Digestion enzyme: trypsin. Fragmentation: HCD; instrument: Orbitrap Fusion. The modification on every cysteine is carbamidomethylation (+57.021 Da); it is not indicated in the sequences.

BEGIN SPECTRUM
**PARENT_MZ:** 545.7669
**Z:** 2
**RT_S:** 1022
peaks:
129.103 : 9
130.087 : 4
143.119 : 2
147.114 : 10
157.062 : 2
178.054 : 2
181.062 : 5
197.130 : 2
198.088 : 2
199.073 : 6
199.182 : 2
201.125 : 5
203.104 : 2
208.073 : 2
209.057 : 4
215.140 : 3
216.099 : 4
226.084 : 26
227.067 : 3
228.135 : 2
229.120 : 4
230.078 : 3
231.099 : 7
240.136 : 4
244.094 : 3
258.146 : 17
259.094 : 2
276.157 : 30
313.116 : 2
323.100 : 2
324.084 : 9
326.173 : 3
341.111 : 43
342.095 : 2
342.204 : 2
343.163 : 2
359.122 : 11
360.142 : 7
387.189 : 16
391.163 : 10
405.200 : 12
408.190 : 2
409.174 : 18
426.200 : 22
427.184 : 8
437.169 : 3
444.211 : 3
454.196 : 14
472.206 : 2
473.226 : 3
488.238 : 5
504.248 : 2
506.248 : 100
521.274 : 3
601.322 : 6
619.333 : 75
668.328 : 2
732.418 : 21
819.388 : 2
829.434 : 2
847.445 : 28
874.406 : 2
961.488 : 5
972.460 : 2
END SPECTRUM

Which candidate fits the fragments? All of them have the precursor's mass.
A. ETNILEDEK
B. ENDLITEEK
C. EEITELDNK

Selected: B, ENDLITEEK.

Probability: 0.99
Fragment ions: 506.248 is y4, 619.333 is y5, 341.111 is b3-18, 276.157 is y2, 847.445 is y7, 226.084 is b2-18, 732.418 is y6, 258.146 is y2-18, 387.189 is y3-18, 454.196 is b4-18, 405.200 is y3, 359.122 is b3, 147.114 is y1, 129.103 is y1-18, 231.099 is internal-TE, 360.142 is internal-TEE, 601.322 is y5-18, 488.238 is y4-18, 961.488 is y8, 201.125 is internal-DL-28, 216.099 is a2, 130.087 is y1-17, 229.120 is internal-DL, 215.140 is internal-IT, 244.094 is b2, 473.226 is internal-ITEE, 444.211 is a4, 227.067 is b2-17, 230.078 is internal-ND, 472.206 is b4, 342.204 is internal-DLI, 203.104 is internal-TE-28, 343.163 is internal-NDL, 342.095 is b3-17, 668.328 is b6-18, 829.434 is y7-18, 259.094 is internal-EE, 197.130 is internal-IT-18